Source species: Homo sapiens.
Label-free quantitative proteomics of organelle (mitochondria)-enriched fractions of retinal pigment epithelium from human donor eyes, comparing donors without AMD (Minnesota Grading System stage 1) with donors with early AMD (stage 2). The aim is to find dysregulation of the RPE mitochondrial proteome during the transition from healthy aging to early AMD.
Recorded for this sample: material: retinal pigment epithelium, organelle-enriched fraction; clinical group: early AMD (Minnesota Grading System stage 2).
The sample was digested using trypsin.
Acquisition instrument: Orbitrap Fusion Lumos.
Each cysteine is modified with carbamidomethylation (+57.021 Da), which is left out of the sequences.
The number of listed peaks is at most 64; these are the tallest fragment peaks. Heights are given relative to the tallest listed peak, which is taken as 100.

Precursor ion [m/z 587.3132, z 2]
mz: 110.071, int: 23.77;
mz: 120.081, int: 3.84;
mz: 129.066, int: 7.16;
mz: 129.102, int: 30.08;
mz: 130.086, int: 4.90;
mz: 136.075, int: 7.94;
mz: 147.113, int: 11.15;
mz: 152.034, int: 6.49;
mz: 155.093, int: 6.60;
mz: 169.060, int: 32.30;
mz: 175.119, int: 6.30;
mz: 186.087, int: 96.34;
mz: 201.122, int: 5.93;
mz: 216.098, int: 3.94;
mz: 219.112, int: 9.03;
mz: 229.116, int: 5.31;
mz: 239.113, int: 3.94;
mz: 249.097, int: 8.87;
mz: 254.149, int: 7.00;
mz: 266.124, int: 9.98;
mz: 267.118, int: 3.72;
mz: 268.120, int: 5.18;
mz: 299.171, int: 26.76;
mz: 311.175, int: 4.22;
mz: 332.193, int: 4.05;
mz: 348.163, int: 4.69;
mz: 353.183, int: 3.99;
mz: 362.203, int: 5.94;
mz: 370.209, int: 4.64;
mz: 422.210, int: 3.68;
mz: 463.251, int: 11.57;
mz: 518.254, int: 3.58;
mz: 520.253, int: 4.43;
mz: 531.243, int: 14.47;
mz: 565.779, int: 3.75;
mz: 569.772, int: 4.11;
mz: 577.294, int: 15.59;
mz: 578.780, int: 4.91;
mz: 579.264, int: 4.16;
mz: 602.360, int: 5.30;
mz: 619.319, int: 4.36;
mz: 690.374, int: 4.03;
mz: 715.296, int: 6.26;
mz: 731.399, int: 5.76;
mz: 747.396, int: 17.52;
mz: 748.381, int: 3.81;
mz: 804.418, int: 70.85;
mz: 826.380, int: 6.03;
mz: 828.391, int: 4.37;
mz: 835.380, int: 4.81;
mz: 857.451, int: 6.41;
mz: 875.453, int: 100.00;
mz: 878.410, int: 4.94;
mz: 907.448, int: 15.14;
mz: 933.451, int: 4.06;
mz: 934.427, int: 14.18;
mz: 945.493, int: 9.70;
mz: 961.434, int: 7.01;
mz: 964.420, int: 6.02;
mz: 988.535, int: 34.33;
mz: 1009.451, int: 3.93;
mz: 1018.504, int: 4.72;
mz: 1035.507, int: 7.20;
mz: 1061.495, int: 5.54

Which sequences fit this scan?
GQIAGGINTGSAK
Confidence in the match: firm, 99%

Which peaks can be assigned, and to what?
m/z 147.11: y1
m/z 362.20: y4
m/z 463.25: y5
m/z 577.29: y6
m/z 690.37: y7
m/z 747.40: y8
m/z 804.42: y9
m/z 875.45: y10
m/z 988.54: y11
m/z 186.09: b2
m/z 299.17: b3
m/z 370.21: b4
m/z 129.10: y1-H2O
m/z 130.09: y1-NH3
m/z 201.12: y2-NH3
m/z 857.45: y10-H2O
m/z 169.06: b2-NH3
m/z 353.18: b4-NH3
m/z 129.07: int AG
m/z 216.10: int NT

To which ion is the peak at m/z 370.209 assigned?
Assignment for m/z 370.209: b4, i.e. the first 4 residues (GQIA), charge 1+.

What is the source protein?
Fibronectin type-III domain-containing protein 3A (FNDC3A, Q9Y2H6), residues 224 to 236.